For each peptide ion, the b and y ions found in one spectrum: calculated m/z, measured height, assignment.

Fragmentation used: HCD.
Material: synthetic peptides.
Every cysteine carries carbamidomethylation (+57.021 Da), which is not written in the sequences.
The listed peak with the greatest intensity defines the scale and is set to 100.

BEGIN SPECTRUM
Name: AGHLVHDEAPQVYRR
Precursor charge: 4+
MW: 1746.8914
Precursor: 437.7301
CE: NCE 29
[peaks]
* m=129.0659 h=7 "b2"
* m=175.1190 h=10 "y1"
* m=266.1248 h=18 "b3"
* m=273.4926 h=3 "y6^3"
* m=308.1717 h=32 "b6^2"
* m=361.2088 h=2 "y5^2"
* m=365.6852 h=19 "b7^2"
* m=379.2088 h=11 "b4"
* m=409.7352 h=42 "y6^2"
* m=424.2144 h=63 "y10^3"
* m=430.2065 h=15 "b8^2"
* m=445.2538 h=47 "y7^2"
* m=457.2372 h=18 "y11^3"
* m=465.7250 h=12 "b9^2"
* m=478.2773 h=9 "b5"
* m=494.2834 h=3 "y3"
* m=494.9319 h=29 "y12^3"
* m=509.7751 h=62 "y8^2"
* m=514.2514 h=3 "b10^2"
* m=540.6182 h=30 "y13^3"
* m=559.6254 h=29 "y14^3"
* m=567.2885 h=100 "y9^2"
* m=578.2807 h=1 "b11^2"
* m=593.3518 h=1 "y4"
* m=615.3362 h=1 "b6"
* m=627.8149 h=1 "b12^2"
* m=635.8180 h=27 "y10^2"
* m=685.3522 h=19 "y11^2"
* m=741.8942 h=13 "y12^2"
* m=818.4631 h=1 "y6"
* m=930.4428 h=2 "b9"
END SPECTRUM

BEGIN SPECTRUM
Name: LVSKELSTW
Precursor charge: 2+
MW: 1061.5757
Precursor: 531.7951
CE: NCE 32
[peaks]
* m=205.0972 h=82 "y1"
* m=213.1598 h=35 "b2"
* m=300.1918 h=3 "b3"
* m=306.1448 h=28 "y2"
* m=393.1768 h=3 "y3"
* m=475.2531 h=4 "y8^2"
* m=506.2609 h=3 "y4"
* m=557.3293 h=15 "b5"
* m=635.3035 h=2 "y5"
* m=670.4134 h=10 "b6"
* m=757.4454 h=10 "b7"
* m=763.3985 h=7 "y6"
* m=850.4305 h=100 "y7"
* m=858.4931 h=12 "b8"
* m=949.4989 h=17 "y8"
END SPECTRUM

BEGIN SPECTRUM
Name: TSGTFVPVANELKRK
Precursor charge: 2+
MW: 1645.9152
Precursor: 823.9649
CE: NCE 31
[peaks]
* m=189.0870 h=2 "b2"
* m=246.1084 h=2 "b3"
* m=303.2139 h=2 "y2"
* m=347.1561 h=5 "b4"
* m=429.7614 h=1 "y7^2"
* m=431.3089 h=1 "y3"
* m=494.2245 h=8 "b5"
* m=527.8220 h=12 "y9^2"
* m=544.3929 h=1 "y4"
* m=577.3562 h=4 "y10^2"
* m=593.2930 h=9 "b6"
* m=650.8904 h=2 "y11^2"
* m=701.4142 h=2 "y12^2"
* m=729.9250 h=3 "y13^2"
* m=773.4410 h=1 "y14^2"
* m=787.4785 h=2 "y6"
* m=858.5156 h=5 "y7"
* m=957.5840 h=2 "y8"
* m=1054.6367 h=100 "y9"
* m=1153.7052 h=11 "y10"
* m=1300.7736 h=6 "y11"
END SPECTRUM

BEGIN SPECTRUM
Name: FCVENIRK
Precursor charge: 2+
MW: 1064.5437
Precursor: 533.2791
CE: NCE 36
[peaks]
* m=147.1128 h=4 "y1"
* m=303.2139 h=7 "y2"
* m=308.1064 h=38 "b2"
* m=379.7296 h=3 "y6^2"
* m=407.1747 h=2 "b3"
* m=416.2980 h=5 "y3"
* m=459.7449 h=18 "y7^2"
* m=530.3409 h=23 "y4"
* m=659.3835 h=67 "y5"
* m=758.4519 h=100 "y6"
* m=918.4825 h=33 "y7"
END SPECTRUM

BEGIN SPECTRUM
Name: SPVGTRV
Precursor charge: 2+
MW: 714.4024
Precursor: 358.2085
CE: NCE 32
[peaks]
* m=185.0921 h=16 "b2"
* m=284.1605 h=1 "b3"
* m=314.6925 h=18 "y6^2"
* m=375.2350 h=3 "y3"
* m=432.2565 h=100 "y4"
* m=531.3250 h=69 "y5"
* m=628.3777 h=6 "y6"
END SPECTRUM

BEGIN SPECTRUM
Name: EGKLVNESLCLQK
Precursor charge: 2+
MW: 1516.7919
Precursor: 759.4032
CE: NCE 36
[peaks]
* m=147.1128 h=38 "y1"
* m=275.1714 h=33 "y2"
* m=315.1663 h=34 "b3"
* m=388.2554 h=36 "y3"
* m=428.2504 h=100 "b4"
* m=527.3188 h=28 "b5"
* m=548.2861 h=71 "y4"
* m=641.3617 h=3 "b6"
* m=661.3702 h=22 "y5"
* m=748.4022 h=44 "y6"
* m=770.4043 h=4 "b7"
* m=877.4448 h=31 "y7"
* m=970.5204 h=4 "b9"
* m=991.4877 h=90 "y8"
* m=1090.5562 h=76 "y9"
* m=1130.5510 h=3 "b10"
* m=1203.6401 h=31 "y10"
END SPECTRUM

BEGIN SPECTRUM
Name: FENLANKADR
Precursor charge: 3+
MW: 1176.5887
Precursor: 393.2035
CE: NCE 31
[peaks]
* m=175.1190 h=70 "y1"
* m=245.1426 h=3 "y4^2"
* m=277.1183 h=25 "b2"
* m=290.1459 h=16 "y2"
* m=302.1641 h=15 "y5^2"
* m=337.6826 h=27 "y6^2"
* m=361.1830 h=59 "y3"
* m=391.1612 h=13 "b3"
* m=394.2247 h=49 "y7^2"
* m=451.2462 h=46 "y8^2"
* m=489.2780 h=29 "y4"
* m=504.2453 h=3 "b4"
* m=515.7675 h=39 "y9^2"
* m=603.3209 h=66 "y5"
* m=674.3580 h=100 "y6"
* m=787.4421 h=16 "y7"
* m=901.4850 h=2 "y8"
END SPECTRUM